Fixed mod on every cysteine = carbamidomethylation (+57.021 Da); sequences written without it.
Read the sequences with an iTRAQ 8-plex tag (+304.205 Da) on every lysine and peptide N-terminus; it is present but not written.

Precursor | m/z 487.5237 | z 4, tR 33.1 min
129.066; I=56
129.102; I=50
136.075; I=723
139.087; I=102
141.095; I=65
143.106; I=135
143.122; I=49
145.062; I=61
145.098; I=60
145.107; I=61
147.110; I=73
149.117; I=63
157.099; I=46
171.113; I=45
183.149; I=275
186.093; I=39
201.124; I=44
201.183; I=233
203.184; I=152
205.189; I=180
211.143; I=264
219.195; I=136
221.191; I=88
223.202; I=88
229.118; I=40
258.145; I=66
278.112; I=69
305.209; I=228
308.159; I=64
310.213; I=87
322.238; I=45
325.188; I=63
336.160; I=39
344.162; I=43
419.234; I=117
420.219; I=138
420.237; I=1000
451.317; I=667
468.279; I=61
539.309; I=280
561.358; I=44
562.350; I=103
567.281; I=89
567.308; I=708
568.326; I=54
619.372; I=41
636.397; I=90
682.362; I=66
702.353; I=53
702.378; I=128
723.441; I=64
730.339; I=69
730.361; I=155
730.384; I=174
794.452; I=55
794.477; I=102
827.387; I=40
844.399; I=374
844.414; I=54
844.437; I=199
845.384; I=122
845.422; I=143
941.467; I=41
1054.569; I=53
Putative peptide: DFYNPLVASGQK
Conf.: very high, 99%
Lower-ranked matches: n/a
Modifications: only the fixed ones; Molecular formula: C75[13C]14H139N21[15N]2O25; Theoretical neutral mass: 1946.0723 Da; Error: -3.4 ppm; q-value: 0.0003; From protein: Claudin (CLDN4, A0ABI8AA59); Position in protein: 146-157; Precursor neutral mass: 1946.066 Da; Residues whose order the peaks leave open: G10-Q11
Ions assigned: 136.075 immonium Y, 145.062 internal SG, 171.113 internal VA, 183.149 internal PL-28, 211.143 internal PL, 258.145 internal VAS, 278.112 internal YN, 310.213 internal PLV, 325.188 internal NPL, 420.237 b1, 451.317 y1, 468.279 internal PLVAS, 539.309 a2, 562.350 y2-17, 567.308 b2, 619.372 y3-17, 636.397 y3, 702.378 a3, 723.441 y4, 730.361 b3, 794.477 y5, 827.387 b4-17, 844.414 b4, 941.467 b5, 1054.569 b6

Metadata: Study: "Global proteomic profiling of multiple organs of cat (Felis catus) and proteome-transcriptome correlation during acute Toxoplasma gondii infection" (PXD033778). The sample material stems from Felis catus. Experimental condition: time: 7 days post-infection. Protease for the digest: trypsin. Instrument | TripleTOF 5600.